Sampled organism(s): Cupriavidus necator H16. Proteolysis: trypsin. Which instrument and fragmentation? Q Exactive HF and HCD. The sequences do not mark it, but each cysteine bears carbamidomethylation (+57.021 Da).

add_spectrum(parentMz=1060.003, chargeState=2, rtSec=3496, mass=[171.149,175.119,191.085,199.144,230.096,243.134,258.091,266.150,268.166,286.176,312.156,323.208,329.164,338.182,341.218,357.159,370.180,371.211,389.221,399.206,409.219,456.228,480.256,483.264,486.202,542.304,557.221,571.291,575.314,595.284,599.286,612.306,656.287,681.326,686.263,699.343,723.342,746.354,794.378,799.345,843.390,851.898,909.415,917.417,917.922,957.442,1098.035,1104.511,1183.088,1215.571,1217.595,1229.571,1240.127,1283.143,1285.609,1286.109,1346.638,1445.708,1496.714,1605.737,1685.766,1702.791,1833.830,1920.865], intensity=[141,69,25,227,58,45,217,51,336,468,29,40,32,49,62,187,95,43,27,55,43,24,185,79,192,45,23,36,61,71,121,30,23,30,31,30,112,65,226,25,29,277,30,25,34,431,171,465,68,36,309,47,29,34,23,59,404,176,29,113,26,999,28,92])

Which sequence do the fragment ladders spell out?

Precursor m/z 1060.003, charge 2+, neutral mass 2117.991 Da.

y ladder as read from the C-terminus, with water plus a proton (19.018) as the base:
y1 175.119: +156.101 = R
y2 338.182: +163.063 = Y
y3 409.219: +71.037 = A
y4 480.256: +71.037 = A
y5 595.284: +115.028 = D
y6 723.342: +128.058 = Q
y7 794.378: +71.036 = A
y8 957.442: +163.064 = Y
y9 1104.511: +147.069 = F
y10 1217.595: +113.084 = L/I
y11 1346.638: +129.043 = E
y12 1445.708: +99.070 = V
y13 1605.737: +160.029 = C(+57.02)
y14 1702.791: +97.054 = P
y15 1833.830: +131.039 = M
y16 1920.865: +87.035 = S
Beyond the last y ion, up to the whole peptide (MH+): 198.13 = maybe V + V

b ladder from the N-terminus, baseline proton = 1.007:
b2 199.144: +198.137 = maybe V + V
b3 286.176: +87.032 = S

Sequence with mass gaps: [198.137 Da]SMPCVELFYAQDAAYR. L is written for L/I.

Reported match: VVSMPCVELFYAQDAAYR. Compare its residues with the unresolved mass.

198.137: VV, 198.137 by calculation
The whole peptide comes to 2117.991 Da, against 2117.991 measured.

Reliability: very high, 99%
Peak identities:
m/z 1702.791: y14
m/z 286.176: b3
m/z 1104.511: y9
m/z 957.442: y8
m/z 1346.638: y11
m/z 268.166: b3-H2O
m/z 1217.595: y10
m/z 851.898: y14²⁺
m/z 199.144: b2
m/z 794.378: y7
m/z 258.091: internal-PC
m/z 486.202: internal-PCVE
m/z 357.159: internal-PCV
m/z 480.256: y4
m/z 1445.708: y12
m/z 171.149: a2
m/z 599.286: internal-PCVEL
m/z 1605.737: y13
m/z 723.342: y6
m/z 1920.865: y16
m/z 595.284: y5
m/z 175.119: y1
m/z 746.354: internal-PCVELF
m/z 230.096: internal-PC-CO
m/z 399.206: b4-H2O
m/z 338.182: y2
m/z 243.134: internal-EL
m/z 409.219: y3
m/z 917.922: y15²⁺ iso1
m/z 843.390: y14-NH3²⁺
m/z 1833.830: y15
m/z 1685.766: y14-NH3
m/z 917.417: y15²⁺
m/z 656.287: b6-H2O